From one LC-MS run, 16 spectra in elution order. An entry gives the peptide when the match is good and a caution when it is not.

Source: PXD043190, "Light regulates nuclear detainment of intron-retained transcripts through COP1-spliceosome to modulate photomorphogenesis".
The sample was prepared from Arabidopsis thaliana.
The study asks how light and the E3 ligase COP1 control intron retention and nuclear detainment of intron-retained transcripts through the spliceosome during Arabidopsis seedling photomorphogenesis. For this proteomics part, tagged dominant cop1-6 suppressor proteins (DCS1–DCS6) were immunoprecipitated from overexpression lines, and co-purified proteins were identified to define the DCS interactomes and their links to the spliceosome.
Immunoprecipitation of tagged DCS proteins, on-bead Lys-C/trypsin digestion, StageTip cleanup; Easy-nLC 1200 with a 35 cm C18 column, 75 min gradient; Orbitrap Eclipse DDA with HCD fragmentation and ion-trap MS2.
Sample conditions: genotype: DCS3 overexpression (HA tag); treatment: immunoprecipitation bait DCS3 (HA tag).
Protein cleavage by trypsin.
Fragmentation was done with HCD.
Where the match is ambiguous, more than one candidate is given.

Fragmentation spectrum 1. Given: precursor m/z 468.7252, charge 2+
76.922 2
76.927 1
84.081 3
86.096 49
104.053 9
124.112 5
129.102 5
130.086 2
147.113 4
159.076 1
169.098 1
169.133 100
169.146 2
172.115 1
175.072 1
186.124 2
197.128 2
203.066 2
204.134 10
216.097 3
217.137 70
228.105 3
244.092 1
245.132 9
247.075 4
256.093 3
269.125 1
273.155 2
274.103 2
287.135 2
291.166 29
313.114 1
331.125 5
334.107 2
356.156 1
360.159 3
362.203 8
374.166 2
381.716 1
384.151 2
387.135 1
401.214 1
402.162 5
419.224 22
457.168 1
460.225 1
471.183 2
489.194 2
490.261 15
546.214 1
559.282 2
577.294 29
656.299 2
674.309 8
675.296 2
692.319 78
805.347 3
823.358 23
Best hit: LMNTEGSGK (confidence 0.90)
Modifications: none | Mass error: -2.5 ppm | Share of listed intensity explained: 59% | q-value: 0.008 | Source protein: (thale cress) hypothetical protein (AT9943_LOCUS11353, A0A7G2EJ65)
Peak assignments:
m/z 692.319: y7
m/z 217.137: a2
m/z 86.096: imm L/I
m/z 291.166: y3
m/z 823.358: y8
m/z 204.134: y2
m/z 245.132: b2
m/z 104.053: imm M
m/z 674.309: y7-H2O
m/z 402.162: int(NTEG)
m/z 331.125: int(EGSG)
m/z 129.102: y1-H2O
m/z 147.113: y1
m/z 256.093: int(EGS-H2O)
m/z 216.097: int(NT)
m/z 84.081: imm K-NH3
m/z 805.347: y8-H2O
m/z 273.155: y3-H2O
m/z 186.124: y2-H2O
m/z 675.296: y7-NH3
m/z 274.103: int(EGS)
m/z 130.086: y1-NH3
m/z 460.225: b4

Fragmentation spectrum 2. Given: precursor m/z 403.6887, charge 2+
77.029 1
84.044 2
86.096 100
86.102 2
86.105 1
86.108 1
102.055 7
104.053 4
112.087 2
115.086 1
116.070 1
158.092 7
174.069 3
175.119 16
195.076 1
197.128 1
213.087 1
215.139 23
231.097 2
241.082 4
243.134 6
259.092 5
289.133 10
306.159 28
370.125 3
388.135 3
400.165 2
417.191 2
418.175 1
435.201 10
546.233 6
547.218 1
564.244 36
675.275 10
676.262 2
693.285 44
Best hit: unassigned

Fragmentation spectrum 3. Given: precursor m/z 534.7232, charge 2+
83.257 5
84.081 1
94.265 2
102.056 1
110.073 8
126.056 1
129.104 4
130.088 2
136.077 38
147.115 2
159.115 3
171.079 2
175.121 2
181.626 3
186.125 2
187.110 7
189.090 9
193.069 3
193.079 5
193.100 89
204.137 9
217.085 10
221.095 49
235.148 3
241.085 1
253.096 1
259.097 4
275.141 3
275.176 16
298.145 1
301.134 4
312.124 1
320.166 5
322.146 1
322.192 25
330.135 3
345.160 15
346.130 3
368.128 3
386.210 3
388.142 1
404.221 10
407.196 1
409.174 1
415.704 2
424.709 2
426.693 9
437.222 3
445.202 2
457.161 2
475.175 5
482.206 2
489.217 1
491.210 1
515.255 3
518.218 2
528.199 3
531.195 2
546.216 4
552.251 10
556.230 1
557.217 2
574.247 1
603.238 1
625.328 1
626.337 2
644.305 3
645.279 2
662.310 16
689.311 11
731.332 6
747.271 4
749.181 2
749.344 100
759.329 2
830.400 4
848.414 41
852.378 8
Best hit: not identified

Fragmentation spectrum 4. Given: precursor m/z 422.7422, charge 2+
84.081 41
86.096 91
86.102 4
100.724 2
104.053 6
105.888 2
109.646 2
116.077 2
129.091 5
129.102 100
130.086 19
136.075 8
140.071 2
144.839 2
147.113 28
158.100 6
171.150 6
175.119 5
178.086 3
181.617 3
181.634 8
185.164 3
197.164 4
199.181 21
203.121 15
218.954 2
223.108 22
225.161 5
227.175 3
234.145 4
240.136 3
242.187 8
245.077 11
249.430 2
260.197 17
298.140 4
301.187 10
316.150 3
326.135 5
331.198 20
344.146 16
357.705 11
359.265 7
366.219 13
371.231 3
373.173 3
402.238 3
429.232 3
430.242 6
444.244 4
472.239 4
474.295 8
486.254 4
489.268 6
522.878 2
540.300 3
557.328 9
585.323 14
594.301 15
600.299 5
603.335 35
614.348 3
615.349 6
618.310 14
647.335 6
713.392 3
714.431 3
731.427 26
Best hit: unknown
A peptide near this m/z would explain some peaks: KIEDVLK (2+, m/z 422.76): y1 147.113, b2 242.187, y2 260.197, y3 359.265, b3 371.231, y4 474.295, b4 486.254, b5 585.323, y5 603.335

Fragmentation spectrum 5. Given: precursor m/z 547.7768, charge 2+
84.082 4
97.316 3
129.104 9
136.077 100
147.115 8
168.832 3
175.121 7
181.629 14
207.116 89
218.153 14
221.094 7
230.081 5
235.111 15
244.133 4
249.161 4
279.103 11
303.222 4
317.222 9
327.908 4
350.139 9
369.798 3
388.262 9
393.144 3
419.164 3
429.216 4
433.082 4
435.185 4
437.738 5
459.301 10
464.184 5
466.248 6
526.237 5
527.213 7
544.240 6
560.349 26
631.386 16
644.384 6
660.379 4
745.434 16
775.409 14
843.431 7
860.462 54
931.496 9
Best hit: none found

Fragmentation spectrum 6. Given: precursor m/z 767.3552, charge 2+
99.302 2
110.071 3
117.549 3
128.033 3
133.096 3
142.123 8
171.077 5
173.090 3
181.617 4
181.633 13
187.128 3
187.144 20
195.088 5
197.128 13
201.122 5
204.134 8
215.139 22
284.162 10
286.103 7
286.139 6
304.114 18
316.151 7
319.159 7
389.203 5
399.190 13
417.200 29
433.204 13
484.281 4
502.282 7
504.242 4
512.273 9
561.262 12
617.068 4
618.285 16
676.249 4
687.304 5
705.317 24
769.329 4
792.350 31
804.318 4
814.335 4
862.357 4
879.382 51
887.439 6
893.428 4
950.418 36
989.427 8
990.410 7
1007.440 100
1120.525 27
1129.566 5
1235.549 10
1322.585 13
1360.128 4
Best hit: not identified

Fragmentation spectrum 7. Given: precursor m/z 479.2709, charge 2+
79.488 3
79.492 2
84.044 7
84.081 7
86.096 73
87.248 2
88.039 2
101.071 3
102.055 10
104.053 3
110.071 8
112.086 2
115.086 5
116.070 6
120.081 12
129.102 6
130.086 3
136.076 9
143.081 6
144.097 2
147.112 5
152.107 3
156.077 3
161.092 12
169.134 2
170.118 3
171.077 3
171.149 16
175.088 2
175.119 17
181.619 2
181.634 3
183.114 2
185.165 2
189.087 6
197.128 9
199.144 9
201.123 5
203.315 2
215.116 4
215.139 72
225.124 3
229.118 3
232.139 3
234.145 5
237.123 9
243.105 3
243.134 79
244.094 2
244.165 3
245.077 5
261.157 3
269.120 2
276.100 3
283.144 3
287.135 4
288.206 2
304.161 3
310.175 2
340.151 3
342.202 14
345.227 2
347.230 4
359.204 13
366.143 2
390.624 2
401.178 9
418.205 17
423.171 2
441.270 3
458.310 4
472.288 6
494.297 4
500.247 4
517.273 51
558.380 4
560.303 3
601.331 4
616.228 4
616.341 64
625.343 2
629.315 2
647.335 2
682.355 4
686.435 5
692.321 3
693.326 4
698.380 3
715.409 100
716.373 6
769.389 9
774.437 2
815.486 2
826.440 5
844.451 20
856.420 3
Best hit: IEVVLNDR (confidence 0.80)
Peak assignments:
m/z 715.409: y6
m/z 243.134: b2
m/z 86.096: imm L/I
m/z 215.139: a2
m/z 616.341: y5
m/z 517.273: y4
m/z 844.451: y7
m/z 175.119: y1
m/z 171.149: int(VV-CO)
m/z 342.202: b3
m/z 102.055: imm E
m/z 199.144: int(VV)
m/z 84.044: imm E-H2O
m/z 201.123: int(EV-CO)
m/z 826.440: y7-H2O
m/z 500.247: y4-NH3
m/z 225.124: b2-H2O
m/z 229.118: int(EV)
m/z 441.270: b4
m/z 698.380: y6-NH3
m/z 112.086: imm R-NH3
m/z 88.039: imm D

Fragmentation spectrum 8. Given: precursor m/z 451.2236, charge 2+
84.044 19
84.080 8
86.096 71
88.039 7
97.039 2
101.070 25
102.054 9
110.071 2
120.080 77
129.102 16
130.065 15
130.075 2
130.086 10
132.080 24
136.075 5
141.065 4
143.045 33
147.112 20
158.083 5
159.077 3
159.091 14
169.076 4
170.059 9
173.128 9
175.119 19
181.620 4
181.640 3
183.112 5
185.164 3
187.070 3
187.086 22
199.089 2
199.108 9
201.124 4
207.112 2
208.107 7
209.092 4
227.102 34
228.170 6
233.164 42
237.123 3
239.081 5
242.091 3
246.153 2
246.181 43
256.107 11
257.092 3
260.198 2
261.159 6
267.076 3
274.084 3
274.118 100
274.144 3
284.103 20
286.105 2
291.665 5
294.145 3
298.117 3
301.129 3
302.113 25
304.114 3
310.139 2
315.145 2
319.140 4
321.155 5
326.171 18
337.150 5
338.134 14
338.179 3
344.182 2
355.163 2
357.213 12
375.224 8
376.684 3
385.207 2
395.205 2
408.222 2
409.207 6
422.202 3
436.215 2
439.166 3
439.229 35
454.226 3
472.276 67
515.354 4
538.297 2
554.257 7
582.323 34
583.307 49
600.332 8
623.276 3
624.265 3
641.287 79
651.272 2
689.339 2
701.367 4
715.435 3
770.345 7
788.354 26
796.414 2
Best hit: LFSDTYR (confidence 0.95)
Modifications: none | Mass error: -1.6 ppm | Share of listed intensity explained: 32% | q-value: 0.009
Peak assignments:
m/z 641.287: y5
m/z 120.080: imm F
m/z 86.096: imm L/I
m/z 233.164: a2
m/z 439.229: y3
m/z 788.354: y6
m/z 175.119: y1
m/z 554.257: y4
m/z 770.345: y6-H2O
m/z 88.039: imm D
m/z 261.159: b2
m/z 136.075: imm Y
m/z 321.155: y2-NH3
m/z 624.265: y5-NH3
m/z 304.114: int(SDT)
m/z 338.179: y2
m/z 623.276: y5-H2O
m/z 422.202: y3-NH3

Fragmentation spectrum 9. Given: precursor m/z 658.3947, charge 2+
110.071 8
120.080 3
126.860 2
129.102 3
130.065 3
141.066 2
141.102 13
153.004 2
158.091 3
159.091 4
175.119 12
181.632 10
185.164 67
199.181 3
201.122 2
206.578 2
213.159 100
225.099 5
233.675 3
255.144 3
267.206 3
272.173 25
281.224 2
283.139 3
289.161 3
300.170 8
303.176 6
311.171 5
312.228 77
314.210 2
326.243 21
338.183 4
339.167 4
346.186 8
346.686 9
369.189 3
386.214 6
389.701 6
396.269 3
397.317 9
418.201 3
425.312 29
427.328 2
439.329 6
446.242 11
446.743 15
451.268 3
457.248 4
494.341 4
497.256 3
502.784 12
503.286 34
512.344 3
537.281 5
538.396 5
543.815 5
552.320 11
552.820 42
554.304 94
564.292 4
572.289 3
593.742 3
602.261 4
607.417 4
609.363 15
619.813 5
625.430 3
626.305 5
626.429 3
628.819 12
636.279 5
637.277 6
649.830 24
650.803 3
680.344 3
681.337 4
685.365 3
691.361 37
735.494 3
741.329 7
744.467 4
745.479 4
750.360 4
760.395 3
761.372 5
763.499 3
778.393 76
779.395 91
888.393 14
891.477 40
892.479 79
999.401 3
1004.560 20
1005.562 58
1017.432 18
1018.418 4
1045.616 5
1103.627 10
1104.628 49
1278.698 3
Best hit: no confident match

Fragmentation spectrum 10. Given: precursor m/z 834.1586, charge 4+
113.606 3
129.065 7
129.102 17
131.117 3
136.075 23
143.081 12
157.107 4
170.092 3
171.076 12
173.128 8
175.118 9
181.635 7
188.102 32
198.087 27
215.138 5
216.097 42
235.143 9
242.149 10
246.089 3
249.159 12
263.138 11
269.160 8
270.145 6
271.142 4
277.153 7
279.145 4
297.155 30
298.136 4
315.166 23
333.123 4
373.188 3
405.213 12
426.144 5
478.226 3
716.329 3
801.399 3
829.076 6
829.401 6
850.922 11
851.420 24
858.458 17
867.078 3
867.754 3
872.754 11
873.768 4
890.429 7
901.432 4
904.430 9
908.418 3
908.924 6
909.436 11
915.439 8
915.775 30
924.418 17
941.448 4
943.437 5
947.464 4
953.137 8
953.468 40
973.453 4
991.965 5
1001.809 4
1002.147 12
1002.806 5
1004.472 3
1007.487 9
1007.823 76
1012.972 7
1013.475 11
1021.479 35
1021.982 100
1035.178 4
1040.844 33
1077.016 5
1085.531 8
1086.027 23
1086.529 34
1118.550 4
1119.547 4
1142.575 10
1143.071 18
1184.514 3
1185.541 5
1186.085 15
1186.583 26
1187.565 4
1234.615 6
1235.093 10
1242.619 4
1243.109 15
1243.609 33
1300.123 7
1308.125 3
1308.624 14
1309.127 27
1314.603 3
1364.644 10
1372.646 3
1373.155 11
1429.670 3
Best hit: unidentified

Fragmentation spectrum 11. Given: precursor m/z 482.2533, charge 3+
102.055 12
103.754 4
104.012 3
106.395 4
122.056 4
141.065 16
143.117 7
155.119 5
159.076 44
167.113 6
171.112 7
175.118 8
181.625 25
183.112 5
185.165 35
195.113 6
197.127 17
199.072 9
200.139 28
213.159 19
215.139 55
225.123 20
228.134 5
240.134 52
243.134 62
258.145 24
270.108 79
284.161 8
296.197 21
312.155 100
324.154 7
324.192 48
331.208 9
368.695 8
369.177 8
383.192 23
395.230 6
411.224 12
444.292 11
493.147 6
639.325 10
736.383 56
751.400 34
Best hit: unidentified

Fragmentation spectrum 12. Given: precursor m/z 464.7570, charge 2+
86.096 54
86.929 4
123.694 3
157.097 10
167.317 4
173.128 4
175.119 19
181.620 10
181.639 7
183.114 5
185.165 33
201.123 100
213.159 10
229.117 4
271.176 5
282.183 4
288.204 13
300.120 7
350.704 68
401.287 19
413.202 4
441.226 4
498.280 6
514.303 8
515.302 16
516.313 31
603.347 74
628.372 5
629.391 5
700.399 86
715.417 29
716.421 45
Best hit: DLPSDILR (confidence 0.95)
Modifications: none | Mass error: -3.3 ppm | Share of listed intensity explained: 70% | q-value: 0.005
Peak assignments:
m/z 201.123: a2
m/z 700.399: y6
m/z 603.347: y5
m/z 350.704: y6 2+
m/z 86.096: imm L/I
m/z 516.313: y4
m/z 175.119: y1
m/z 401.287: y3
m/z 288.204: y2
m/z 300.120: int(PSD)
m/z 271.176: y2-NH3
m/z 229.117: b2
m/z 413.202: b4

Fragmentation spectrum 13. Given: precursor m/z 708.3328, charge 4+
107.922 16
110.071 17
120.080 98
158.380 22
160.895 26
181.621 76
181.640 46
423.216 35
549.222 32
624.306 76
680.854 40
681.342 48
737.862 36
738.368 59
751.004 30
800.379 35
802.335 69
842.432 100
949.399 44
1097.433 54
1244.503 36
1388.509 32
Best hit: unassigned

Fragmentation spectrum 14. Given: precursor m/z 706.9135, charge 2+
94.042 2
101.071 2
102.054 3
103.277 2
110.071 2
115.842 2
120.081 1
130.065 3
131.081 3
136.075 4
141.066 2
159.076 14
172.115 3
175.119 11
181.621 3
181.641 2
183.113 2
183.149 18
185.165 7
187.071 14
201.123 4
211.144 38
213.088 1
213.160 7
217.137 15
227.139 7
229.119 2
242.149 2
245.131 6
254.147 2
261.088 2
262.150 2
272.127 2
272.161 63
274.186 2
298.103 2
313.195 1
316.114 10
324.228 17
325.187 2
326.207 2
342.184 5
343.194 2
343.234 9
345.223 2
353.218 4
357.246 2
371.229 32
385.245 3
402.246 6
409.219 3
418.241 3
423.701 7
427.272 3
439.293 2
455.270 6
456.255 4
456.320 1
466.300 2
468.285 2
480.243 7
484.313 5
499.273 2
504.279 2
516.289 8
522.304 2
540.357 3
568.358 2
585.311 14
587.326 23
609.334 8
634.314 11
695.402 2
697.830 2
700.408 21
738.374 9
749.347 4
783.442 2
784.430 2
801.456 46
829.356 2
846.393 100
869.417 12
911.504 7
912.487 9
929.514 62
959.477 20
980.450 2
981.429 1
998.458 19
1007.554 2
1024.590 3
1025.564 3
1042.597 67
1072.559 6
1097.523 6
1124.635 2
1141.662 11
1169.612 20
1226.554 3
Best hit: unknown
A peptide near this m/z would explain some peaks: GEEVEMESLFSR (2+, m/z 706.82): y1 175.119, b2 187.071, y2 262.150, b3 316.114, y3 409.219, y4 522.304, y5 609.334, y6 738.374, y7 869.417, y8 998.458, y9 1097.523

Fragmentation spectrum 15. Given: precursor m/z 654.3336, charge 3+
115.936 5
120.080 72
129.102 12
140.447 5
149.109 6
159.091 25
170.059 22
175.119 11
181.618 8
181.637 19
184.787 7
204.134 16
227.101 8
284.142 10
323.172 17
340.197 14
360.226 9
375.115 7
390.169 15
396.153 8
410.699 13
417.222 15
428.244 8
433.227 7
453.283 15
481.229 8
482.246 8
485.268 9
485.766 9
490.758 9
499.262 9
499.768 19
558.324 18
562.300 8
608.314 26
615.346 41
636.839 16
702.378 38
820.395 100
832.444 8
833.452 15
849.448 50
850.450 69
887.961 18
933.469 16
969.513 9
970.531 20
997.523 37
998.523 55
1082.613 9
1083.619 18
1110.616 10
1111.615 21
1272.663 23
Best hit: WPEYIPNKLPDGNYVR (confidence 0.90)
Modifications: none | Mass error: -2.7 ppm | Share of listed intensity explained: 28% | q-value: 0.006
Peak assignments:
m/z 820.395: y7
m/z 608.314: y5
m/z 159.091: imm W
m/z 1272.663: y11
m/z 887.961: y15 2+
m/z 933.469: y8
m/z 636.839: y11 2+
m/z 453.283: int(IPNK)
m/z 340.197: int(PNK)
m/z 410.699: y7 2+
m/z 175.119: y1
m/z 284.142: b2
m/z 562.300: b9-H2O 2+

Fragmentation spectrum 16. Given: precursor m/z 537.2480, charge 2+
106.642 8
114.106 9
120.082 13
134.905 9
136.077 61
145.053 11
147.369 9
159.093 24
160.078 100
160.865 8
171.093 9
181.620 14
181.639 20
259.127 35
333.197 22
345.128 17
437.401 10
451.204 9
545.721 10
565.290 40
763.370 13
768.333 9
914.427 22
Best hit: no reliable match